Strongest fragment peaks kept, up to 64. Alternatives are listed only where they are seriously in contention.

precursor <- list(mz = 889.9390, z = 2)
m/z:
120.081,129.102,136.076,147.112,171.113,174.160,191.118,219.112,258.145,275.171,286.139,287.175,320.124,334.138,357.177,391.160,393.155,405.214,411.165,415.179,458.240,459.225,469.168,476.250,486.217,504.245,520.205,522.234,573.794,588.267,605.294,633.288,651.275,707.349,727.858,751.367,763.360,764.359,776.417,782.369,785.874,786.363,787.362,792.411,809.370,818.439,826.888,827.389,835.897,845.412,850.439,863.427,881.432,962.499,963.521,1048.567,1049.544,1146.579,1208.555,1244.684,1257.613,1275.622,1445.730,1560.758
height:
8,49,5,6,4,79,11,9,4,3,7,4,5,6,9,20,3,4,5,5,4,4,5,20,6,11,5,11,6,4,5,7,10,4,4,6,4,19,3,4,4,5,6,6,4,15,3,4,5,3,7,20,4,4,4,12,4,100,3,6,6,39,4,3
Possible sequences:
#1 AFDGIEPSVVLEC[Carbamidomethyl]SGAK (confidence 0.99)
Modifications: carbamidomethylation on C13; Molecular formula: C77H123N19O27S; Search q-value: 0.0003; Protein match: L-iditol 2-dehydrogenase (XYL2, A0A1D8PUB4); Location: 236-252; Protein's organism: Candida albicans; Neutral mass: 1777.863 Da
Matched peaks: 1146.579 (y11); 129.102 (y1-H2O); 1275.622 (y12); 391.160 (b4); 476.250 (a5); 863.427 (y8); 764.359 (y7); 522.234 (y5); 191.118 (a2); 504.245 (b5); 651.275 (y6); 219.112 (b2); 120.081 (imm. F); 286.139 (internal-DGI); 633.288 (b6); 334.138 (b3); 147.112 (y1); 573.794 (y11^2); 415.179 (internal-DGIE); 605.294 (a6); 320.124 (internal-FDG); 1445.730 (y14); 962.499 (y9); 258.145 (y3-NH3); 171.113 (internal-GI); 1560.758 (y15); 275.171 (y3); 845.412 (y8-H2O)

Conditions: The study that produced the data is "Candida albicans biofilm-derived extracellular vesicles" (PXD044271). Source species: Candida albicans. Sample conditions: strain: SC5314; material: biofilm-derived extracellular vesicles; medium: RPMI 1640 with HEPES; time: 48 h biofilm growth. Digestion of the proteins employed trypsin. The measurements were made on Q Exactive HF.